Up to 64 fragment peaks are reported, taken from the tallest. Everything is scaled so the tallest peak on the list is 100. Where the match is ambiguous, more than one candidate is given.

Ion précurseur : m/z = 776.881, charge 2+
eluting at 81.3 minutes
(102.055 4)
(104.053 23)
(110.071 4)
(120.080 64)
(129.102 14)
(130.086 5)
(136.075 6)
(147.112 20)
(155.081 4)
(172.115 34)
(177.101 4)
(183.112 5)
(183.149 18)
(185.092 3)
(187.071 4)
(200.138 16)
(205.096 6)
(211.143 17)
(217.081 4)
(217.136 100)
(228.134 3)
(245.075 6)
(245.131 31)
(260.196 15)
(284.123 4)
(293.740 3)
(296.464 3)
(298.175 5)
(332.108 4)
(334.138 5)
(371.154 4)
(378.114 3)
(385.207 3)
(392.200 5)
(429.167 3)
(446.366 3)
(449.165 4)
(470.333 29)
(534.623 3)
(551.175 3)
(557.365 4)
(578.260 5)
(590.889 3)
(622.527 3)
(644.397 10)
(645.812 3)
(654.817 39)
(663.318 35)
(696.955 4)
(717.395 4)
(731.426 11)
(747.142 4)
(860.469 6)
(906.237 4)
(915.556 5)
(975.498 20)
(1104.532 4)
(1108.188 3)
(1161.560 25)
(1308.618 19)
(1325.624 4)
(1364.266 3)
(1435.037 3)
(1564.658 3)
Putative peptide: MLFGEDESSSPLIK
Assignment confidence: 99%
Mods: none; Formula: C68H109N15O24S; Calculated mass: 1551.7491 Da; Cleavages seen: 11 of 13; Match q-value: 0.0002; Taxon: Brugia malayi
Fragment matches:
y1 +K: 147.112
y2 +I: 260.196
y4 +PL: 470.333
y5 +S: 557.365
y6 +S: 644.397
y7 +S: 731.426
y8 +E: 860.469
y9 +D: 975.498
y10 +E: 1104.532
y11 +G: 1161.560
y12 +F: 1308.618
y12++: 654.817
b2 +ML: 245.131
b3 +F: 392.200
b5 +GE: 578.260
y1-H2O: 129.102
y1-NH3: 130.086
y12-H2O++: 645.812
a2: 217.136
internal FG-CO: 177.101
internal PL-CO: 183.149
internal SP: 185.092
internal GE: 187.071
internal FG: 205.096
internal PL: 211.143
internal ES: 217.081
internal ED: 245.075
internal SPL: 298.175
internal DES: 332.108
internal FGE: 334.138
internal SSPL: 385.207
internal FGED: 449.165
Imm-E: 102.055
Imm-M: 104.053
Imm-F: 120.080

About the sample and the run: Sample origin: Brugia malayi. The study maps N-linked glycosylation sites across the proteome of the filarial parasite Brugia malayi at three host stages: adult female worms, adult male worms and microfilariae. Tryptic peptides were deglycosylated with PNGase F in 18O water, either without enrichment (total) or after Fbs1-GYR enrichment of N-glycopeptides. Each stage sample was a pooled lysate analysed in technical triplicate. Worm lysis in SDS/DTT, FASP trypsin digestion, optional Fbs1-GYR N-glycopeptide enrichment, PNGase F deglycosylation in 18O water; nanoLC C18 (Aurora 25 cm) 180 min gradient, Q Exactive, top-10 stepped-energy HCD, technical triplicates. The sample: material: whole worms; time: adult female; treatment: PNGase F deglycosylation in 18O water; extract: total tryptic peptides (no enrichment). Proteolysis: trypsin. Which instrument and fragmentation? Q Exactive and HCD.